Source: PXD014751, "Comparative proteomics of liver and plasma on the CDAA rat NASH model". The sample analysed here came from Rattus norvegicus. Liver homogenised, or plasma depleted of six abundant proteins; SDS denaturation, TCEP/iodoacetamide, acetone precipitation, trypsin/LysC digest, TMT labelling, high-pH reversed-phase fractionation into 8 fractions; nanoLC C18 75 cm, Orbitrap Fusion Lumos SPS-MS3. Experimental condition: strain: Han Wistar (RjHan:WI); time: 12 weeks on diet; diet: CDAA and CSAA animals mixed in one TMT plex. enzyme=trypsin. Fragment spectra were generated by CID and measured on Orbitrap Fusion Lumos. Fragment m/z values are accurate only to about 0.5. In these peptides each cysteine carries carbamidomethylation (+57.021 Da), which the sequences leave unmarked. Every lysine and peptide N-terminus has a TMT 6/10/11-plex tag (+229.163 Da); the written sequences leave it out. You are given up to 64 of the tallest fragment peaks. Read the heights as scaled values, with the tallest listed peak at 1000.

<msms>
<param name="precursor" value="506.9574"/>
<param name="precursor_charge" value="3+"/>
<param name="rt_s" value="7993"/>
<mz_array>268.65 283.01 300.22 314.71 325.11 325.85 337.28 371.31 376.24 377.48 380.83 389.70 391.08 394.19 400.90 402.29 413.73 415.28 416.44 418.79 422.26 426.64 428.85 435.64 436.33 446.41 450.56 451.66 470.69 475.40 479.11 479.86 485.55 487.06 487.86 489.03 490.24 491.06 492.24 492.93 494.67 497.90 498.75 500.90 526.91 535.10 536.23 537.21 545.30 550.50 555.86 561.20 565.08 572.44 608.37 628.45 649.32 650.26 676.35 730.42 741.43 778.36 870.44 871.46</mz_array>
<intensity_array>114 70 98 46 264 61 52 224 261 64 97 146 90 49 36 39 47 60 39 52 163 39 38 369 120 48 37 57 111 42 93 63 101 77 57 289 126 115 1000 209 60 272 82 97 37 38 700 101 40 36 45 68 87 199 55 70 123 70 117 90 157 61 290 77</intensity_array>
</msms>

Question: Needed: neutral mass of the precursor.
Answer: From (m/z − 1.00728) × 3 we get 1517.850 Da.

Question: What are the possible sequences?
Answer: TPEAIELCK
Confidence: 0.98

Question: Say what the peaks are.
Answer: 268.65 (y2^2) | 314.71 (b4^2) | 371.31 (b5^2) | 376.24 (y1) | 380.83 (y4-18^2) | 389.70 (y4^2) | 435.64 (b6^2) | 446.41 (y5^2) | 492.24 (b7^2) | 500.90 (parent-18^3) | 536.23 (y2) | 537.21 (y2+i) | 572.44 (b8^2) | 628.45 (b4) | 649.32 (y3) | 741.43 (b5) | 778.36 (y4) | 870.44 (b6) | 871.46 (b6+i)

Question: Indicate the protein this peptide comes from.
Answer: Acetyl-coenzyme A transporter 1 (Slc33a1, Q6AYY8), residues 490 to 498.

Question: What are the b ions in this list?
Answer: b4, b5, b6, b7 and b8.